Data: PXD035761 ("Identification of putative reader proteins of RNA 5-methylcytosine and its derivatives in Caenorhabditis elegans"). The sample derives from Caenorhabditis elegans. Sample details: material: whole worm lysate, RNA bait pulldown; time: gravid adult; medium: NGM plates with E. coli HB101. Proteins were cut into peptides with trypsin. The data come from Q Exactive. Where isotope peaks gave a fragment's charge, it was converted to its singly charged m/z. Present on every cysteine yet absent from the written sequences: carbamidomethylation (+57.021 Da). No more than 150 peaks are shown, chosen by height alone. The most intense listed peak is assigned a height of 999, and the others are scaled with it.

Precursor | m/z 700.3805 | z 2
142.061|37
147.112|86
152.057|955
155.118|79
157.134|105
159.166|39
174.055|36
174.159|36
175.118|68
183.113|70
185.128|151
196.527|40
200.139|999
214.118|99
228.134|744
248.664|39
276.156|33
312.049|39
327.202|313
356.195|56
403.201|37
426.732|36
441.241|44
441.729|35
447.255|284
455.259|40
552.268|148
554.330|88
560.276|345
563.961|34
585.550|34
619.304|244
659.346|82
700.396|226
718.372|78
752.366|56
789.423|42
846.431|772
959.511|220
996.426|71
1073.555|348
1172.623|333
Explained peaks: 147.112 y(1) +K; 276.156 y(2) +E; 789.423 y(6); 1172.623 y(10); 228.134 b(2) +IN; 356.195 b(3) +Q; 200.139 a(2)
Interpretation: INQAALDIEREK 0.90
Modifications: none; Formula: C59H102N18O21; Calculated mass: 1398.7467 Da; Bonds covered: 5 of 11; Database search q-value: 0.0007; Observed mass: 1398.746 Da; Order not fixed by the main ion series: I1-N2, A4-L6, D7-R10